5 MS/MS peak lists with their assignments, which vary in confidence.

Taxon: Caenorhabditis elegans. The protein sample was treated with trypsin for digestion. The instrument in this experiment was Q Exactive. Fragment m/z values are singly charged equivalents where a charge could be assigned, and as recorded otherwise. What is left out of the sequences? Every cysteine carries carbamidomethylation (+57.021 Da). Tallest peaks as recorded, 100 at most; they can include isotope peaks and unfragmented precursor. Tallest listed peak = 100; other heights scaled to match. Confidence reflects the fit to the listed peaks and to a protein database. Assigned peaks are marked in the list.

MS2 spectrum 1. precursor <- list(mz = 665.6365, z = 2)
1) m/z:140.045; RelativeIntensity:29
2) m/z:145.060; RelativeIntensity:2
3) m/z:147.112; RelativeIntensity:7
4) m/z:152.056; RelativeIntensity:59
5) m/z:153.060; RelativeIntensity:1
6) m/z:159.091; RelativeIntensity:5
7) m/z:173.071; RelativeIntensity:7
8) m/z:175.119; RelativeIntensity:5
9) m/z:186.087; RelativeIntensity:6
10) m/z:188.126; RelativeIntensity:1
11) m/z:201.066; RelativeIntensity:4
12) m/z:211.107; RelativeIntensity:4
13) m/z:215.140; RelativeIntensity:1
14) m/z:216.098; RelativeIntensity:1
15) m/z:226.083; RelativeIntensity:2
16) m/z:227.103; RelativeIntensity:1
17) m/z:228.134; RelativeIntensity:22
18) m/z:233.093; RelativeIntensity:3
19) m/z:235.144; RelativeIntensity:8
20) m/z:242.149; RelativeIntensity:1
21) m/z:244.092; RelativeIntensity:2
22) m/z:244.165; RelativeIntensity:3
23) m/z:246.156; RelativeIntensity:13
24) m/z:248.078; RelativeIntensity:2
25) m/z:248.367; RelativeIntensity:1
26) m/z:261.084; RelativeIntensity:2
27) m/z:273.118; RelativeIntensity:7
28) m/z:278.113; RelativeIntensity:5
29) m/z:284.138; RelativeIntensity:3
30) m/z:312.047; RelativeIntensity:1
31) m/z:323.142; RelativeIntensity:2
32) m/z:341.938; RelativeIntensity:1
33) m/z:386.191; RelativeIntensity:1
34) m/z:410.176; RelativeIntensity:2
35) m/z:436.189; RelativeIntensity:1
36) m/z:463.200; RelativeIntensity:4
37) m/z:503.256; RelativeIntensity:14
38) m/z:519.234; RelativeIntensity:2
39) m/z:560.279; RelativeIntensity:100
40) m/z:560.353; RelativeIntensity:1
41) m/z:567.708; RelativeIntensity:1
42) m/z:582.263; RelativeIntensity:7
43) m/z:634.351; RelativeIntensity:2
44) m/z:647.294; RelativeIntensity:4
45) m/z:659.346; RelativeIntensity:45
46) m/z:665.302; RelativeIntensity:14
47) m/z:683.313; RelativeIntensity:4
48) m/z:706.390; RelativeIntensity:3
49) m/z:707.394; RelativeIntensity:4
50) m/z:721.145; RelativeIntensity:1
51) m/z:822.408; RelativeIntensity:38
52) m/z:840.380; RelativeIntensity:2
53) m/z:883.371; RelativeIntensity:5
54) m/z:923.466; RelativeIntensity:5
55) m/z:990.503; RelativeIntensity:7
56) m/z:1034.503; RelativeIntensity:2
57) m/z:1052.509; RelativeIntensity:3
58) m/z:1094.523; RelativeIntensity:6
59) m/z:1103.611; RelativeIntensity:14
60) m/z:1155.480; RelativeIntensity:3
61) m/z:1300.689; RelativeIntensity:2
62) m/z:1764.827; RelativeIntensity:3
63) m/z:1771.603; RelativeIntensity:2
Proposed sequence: not identified

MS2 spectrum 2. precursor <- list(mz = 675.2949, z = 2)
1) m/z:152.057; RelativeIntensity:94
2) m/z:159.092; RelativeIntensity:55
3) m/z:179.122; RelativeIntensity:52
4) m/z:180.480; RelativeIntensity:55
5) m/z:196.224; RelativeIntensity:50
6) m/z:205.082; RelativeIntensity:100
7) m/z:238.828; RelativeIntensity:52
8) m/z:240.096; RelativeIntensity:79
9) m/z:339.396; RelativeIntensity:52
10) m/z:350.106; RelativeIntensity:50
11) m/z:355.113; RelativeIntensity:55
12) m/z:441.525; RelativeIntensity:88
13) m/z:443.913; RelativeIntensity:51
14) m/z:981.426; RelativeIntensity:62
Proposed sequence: unassigned

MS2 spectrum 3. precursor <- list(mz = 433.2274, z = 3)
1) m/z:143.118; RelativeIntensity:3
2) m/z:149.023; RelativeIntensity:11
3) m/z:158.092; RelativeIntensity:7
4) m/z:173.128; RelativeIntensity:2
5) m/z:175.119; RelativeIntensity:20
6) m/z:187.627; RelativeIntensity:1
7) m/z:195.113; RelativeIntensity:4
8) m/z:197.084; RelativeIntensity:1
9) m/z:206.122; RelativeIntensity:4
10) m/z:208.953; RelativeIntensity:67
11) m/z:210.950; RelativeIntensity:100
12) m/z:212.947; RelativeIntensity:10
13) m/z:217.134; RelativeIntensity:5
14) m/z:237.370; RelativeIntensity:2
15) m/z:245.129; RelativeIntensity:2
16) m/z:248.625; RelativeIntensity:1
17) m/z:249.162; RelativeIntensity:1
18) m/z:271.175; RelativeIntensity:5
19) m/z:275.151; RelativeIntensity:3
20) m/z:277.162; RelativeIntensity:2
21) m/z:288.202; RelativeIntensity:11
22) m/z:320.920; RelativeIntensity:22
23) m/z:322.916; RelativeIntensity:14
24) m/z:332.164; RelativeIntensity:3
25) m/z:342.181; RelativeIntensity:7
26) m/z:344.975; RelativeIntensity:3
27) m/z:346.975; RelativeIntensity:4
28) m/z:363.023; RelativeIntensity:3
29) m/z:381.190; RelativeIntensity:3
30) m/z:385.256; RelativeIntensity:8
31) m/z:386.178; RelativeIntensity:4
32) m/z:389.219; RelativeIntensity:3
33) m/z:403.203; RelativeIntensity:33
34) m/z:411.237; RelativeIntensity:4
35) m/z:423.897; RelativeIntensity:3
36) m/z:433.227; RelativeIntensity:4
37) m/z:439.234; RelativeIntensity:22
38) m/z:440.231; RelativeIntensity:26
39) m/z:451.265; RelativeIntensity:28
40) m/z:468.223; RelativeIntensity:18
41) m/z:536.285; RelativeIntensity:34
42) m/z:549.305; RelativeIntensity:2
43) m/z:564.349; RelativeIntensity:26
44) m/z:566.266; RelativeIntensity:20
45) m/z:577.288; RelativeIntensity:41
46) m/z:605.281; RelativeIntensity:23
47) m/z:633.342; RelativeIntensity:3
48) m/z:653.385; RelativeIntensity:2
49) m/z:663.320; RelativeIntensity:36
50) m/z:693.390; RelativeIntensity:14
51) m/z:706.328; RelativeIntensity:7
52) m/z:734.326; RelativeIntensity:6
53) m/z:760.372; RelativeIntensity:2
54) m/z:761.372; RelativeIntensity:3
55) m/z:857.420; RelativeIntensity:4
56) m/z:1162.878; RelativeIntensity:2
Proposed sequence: unassigned

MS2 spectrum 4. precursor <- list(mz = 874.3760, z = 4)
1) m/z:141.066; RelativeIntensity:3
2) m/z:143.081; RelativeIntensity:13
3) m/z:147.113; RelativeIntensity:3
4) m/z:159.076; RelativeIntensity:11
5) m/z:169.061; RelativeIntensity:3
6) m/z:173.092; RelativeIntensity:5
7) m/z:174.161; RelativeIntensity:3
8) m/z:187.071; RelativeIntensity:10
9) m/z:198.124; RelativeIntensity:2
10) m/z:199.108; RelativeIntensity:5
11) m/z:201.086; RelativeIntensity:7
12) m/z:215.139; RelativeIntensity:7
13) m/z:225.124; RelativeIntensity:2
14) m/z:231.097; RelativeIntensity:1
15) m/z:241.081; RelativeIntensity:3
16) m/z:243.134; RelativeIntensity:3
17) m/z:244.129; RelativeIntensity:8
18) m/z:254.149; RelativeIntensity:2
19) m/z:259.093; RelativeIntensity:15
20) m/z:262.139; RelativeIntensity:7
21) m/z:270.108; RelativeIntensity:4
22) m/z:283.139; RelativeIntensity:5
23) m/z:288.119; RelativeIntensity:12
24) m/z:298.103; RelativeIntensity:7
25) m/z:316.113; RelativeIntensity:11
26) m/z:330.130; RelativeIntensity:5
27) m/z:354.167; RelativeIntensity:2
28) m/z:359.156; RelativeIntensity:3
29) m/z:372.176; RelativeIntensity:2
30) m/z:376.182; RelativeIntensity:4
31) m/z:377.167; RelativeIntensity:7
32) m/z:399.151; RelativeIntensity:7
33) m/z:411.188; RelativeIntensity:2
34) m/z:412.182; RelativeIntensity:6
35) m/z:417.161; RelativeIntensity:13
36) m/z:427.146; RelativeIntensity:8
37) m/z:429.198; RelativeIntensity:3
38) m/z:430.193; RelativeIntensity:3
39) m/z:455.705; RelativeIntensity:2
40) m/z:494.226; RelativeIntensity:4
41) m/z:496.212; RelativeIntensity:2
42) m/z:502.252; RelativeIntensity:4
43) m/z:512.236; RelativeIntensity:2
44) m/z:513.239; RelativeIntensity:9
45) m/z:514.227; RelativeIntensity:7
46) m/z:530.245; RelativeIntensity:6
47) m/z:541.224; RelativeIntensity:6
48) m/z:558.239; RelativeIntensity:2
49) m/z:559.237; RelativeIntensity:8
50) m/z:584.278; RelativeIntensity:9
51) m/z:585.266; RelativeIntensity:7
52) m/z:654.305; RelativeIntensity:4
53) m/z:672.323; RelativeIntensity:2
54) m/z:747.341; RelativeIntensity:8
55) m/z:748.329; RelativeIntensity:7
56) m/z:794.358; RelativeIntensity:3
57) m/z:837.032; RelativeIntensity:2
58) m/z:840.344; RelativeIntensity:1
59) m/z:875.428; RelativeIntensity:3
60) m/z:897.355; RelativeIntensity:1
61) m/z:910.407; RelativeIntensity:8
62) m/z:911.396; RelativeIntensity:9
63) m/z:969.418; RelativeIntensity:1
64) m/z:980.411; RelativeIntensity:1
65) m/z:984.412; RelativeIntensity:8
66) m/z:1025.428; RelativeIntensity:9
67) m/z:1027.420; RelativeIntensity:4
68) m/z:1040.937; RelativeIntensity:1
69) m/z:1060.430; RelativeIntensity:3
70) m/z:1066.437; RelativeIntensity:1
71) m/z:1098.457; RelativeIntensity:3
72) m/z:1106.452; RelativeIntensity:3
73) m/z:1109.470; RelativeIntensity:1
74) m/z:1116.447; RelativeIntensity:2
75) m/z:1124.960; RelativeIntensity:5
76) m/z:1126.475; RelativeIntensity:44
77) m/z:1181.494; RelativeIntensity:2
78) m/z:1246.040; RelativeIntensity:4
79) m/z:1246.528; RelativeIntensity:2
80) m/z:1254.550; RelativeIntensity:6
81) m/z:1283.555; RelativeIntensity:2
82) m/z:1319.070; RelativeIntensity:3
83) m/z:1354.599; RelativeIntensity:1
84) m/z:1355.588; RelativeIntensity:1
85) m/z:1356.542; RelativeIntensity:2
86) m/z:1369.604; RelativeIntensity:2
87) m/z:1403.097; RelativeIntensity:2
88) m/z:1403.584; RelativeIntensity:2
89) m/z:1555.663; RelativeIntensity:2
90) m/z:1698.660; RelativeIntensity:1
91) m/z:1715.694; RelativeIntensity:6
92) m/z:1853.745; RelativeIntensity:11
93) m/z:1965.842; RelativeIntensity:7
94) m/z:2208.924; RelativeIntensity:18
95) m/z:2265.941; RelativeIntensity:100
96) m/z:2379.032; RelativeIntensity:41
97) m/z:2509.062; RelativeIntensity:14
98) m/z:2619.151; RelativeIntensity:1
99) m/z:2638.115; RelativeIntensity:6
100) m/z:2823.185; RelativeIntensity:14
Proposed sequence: no peptide assigned

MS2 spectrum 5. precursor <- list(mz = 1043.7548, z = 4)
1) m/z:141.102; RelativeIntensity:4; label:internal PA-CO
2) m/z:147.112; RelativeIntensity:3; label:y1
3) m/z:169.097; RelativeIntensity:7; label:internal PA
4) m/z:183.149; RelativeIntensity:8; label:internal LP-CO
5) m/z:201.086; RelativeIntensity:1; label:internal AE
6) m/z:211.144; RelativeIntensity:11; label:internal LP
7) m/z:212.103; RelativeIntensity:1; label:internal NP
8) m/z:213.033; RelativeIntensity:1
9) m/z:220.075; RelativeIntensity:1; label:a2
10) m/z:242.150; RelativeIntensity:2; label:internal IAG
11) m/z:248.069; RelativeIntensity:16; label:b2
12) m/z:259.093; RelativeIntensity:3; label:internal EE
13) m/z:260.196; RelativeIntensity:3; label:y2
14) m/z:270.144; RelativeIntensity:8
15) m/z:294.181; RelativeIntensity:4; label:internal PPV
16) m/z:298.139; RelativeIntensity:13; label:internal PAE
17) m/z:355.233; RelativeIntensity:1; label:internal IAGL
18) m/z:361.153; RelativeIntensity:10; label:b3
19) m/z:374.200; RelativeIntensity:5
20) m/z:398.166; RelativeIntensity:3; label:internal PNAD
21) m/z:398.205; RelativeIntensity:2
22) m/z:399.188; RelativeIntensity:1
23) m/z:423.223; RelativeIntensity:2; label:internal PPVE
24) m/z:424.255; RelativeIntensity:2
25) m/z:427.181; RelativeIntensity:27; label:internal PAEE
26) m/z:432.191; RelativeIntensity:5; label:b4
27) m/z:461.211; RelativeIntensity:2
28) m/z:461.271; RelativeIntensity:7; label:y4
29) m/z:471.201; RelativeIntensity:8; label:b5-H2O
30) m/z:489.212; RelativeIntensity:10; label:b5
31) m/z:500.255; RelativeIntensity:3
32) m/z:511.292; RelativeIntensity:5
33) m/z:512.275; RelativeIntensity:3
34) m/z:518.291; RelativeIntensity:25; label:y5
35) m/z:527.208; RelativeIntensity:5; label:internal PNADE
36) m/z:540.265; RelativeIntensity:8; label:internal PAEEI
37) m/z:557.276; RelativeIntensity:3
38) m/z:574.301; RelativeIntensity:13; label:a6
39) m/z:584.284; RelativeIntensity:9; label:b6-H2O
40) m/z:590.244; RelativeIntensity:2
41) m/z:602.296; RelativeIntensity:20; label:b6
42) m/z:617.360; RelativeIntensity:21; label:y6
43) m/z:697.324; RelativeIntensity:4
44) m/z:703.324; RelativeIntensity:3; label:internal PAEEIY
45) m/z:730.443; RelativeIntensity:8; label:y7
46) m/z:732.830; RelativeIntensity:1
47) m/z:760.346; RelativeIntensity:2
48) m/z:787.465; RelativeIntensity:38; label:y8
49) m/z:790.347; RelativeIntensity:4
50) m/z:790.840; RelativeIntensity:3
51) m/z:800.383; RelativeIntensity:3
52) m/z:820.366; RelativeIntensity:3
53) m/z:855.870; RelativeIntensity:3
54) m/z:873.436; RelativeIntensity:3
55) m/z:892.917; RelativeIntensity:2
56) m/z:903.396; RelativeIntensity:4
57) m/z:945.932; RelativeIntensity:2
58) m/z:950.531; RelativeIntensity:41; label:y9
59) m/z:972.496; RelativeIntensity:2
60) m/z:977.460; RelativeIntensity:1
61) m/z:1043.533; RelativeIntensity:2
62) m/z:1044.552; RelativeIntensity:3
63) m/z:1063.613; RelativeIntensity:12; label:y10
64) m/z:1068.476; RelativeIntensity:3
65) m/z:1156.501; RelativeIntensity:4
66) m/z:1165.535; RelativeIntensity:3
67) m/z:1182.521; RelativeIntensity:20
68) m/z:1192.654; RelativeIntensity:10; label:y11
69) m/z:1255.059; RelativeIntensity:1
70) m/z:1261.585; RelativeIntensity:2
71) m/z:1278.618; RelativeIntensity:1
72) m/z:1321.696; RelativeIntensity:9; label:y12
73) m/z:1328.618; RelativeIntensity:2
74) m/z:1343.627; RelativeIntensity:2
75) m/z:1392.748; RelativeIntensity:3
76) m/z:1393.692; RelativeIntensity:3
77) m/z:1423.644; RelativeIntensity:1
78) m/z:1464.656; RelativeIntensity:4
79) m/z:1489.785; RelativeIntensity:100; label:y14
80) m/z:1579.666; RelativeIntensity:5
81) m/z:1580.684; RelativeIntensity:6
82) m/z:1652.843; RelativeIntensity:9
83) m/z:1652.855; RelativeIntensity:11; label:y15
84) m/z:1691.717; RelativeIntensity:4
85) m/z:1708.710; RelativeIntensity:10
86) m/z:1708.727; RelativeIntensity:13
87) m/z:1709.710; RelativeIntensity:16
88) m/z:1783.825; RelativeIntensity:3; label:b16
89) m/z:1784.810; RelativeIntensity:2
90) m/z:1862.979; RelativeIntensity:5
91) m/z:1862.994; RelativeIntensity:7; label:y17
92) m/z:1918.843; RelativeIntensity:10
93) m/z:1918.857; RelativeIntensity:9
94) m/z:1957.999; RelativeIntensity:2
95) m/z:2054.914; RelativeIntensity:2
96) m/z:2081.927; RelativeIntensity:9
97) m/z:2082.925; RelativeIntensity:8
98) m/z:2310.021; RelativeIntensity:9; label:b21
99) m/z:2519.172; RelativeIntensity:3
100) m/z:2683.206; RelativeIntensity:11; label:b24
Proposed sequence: SCIAGLPPVEEHMTFNPNADEPLYPAEEIYGIVGSNLK - 0.99
Precursor error: -0.4 ppm
Bonds covered: 20 of 37
Species: Caenorhabditis elegans
Order taken from the database: S1-C2, P7-N16, P17-E21, P22-L23, P25-A26, S35-N36